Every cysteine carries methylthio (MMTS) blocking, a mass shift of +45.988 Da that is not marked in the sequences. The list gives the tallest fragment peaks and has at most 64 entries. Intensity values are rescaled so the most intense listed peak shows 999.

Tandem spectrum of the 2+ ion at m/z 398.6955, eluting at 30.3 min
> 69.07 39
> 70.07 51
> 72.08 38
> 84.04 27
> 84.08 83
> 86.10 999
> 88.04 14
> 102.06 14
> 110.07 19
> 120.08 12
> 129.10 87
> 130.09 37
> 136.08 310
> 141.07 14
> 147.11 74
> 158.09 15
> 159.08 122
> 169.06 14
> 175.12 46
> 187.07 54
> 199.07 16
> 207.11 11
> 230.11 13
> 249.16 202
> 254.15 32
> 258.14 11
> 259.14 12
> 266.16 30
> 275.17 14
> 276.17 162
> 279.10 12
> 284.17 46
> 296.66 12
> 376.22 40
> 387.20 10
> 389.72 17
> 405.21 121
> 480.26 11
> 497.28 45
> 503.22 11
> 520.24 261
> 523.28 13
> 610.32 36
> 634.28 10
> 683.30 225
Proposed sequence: DASFTQK, highly likely, 90%
Modifications: none; Molecular formula: C34H53N9O13; Matched intensity: 19%; Protein: 5-oxoprolinase (OXP1, P28273); Protein positions: 667-673; Neutral mass: 795.376 Da
Annotated peaks: y1 +K = 147.11, y2 +Q = 275.17, y3 +T = 376.22, y4 +F = 523.28, y5 +S = 610.32, b2 +DA = 187.07, y1-18 = 129.10, y1-17 = 130.09, y2-17 = 258.14, y5-18^2+ = 296.66, b2-18 = 169.06, a1 = 88.04, a2 = 159.08, imm(Q-17) = 84.04, imm(K-17) = 84.08, imm(F) = 120.08

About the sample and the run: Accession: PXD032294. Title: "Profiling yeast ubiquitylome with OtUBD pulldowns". Sample source (organism): Saccharomyces cerevisiae. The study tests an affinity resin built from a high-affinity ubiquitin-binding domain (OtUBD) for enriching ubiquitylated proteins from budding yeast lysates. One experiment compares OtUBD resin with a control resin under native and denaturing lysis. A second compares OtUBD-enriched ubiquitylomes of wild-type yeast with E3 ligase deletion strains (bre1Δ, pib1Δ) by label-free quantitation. Recorded for this sample: material: whole cell lysate, affinity pulldown eluate; medium: YPD; time: mid-exponential phase. Proteins were cut into peptides with trypsin. Spectrometer: Q Exactive.